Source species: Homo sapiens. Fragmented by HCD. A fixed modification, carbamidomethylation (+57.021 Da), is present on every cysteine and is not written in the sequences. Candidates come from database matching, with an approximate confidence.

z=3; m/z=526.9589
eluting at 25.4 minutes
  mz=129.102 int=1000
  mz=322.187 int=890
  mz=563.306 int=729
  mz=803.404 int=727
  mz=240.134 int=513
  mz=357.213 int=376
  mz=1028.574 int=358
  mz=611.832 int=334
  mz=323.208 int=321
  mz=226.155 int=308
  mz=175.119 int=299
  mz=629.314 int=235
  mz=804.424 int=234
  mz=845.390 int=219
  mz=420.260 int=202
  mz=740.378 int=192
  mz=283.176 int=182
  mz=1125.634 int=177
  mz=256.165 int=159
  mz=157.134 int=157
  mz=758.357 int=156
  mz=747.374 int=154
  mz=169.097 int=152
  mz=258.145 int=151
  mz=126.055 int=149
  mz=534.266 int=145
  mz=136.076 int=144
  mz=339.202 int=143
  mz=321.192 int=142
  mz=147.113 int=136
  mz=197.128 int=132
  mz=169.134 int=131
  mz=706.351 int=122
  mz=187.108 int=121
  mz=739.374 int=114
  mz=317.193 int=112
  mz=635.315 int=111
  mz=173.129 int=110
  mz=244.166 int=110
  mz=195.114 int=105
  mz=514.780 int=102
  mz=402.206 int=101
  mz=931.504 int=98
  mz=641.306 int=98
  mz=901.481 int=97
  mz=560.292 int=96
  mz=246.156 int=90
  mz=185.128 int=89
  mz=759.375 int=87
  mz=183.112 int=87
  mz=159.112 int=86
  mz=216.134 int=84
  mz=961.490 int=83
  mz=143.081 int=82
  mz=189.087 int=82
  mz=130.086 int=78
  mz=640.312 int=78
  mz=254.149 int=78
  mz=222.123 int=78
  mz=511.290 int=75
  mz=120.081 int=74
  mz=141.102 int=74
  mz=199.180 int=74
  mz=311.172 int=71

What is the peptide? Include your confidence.
1. EKVPPPKPATPDFR | 99%

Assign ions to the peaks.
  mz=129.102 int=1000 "?"
  mz=322.187 int=890 "y2"
  mz=563.306 int=729 "y10²⁺"
  mz=803.404 int=727 "y7"
  mz=240.134 int=513 "b2-H2O"
  mz=357.213 int=376 "b3"
  mz=1028.574 int=358 "b10-NH3"
  mz=611.832 int=334 "y11²⁺"
  mz=323.208 int=321 "int(PPK)"
  mz=226.155 int=308 "int(PK)"
  mz=175.119 int=299 "y1"
  mz=629.314 int=235 "?"
  mz=804.424 int=234 "?"
  mz=845.390 int=219 "?"
  mz=420.260 int=202 "int(PPPK)"
  mz=740.378 int=192 "?"
  mz=283.176 int=182 "?"
  mz=1125.634 int=177 "b11-NH3"
  mz=256.165 int=159 "?"
  mz=157.134 int=157 "?"
  mz=758.357 int=156 "?"
  mz=747.374 int=154 "?"
  mz=169.097 int=152 "int(PA)"
  mz=258.145 int=151 "b2"
  mz=126.055 int=149 "?"
  mz=534.266 int=145 "y4"
  mz=136.076 int=144 "?"
  mz=339.202 int=143 "b3-H2O"
  mz=321.192 int=142 "?"
  mz=147.113 int=136 "?"
  mz=197.128 int=132 "int(VP)"
  mz=169.134 int=131 "int(VP-CO)"
  mz=706.351 int=122 "y6"
  mz=187.108 int=121 "?"
  mz=739.374 int=114 "?"
  mz=317.193 int=112 "?"
  mz=635.315 int=111 "y5"
  mz=173.129 int=110 "?"
  mz=244.166 int=110 "?"
  mz=195.114 int=105 "int(PP)"
  mz=514.780 int=102 "y9²⁺"
  mz=402.206 int=101 "y7²⁺"
  mz=931.504 int=98 "y8"
  mz=641.306 int=98 "?"
  mz=901.481 int=97 "?"
  mz=560.292 int=96 "?"
  mz=246.156 int=90 "?"
  mz=185.128 int=89 "?"
  mz=759.375 int=87 "?"
  mz=183.112 int=87 "?"
  mz=159.112 int=86 "?"
  mz=216.134 int=84 "?"
  mz=961.490 int=83 "?"
  mz=143.081 int=82 "?"
  mz=189.087 int=82 "?"
  mz=130.086 int=78 "?"
  mz=640.312 int=78 "?"
  mz=254.149 int=78 "?"
  mz=222.123 int=78 "?"
  mz=511.290 int=75 "?"
  mz=120.081 int=74 "imm(F)"
  mz=141.102 int=74 "int(PA-CO)"
  mz=199.180 int=74 "?"
  mz=311.172 int=71 "?"

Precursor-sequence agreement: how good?
The m/z should be 526.9595 in theory, so the error is -1.1 ppm.

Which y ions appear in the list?
y1, y2, y4, y5, y6, y7, y8, y9, y10 and y11.

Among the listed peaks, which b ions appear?
b2 and b3.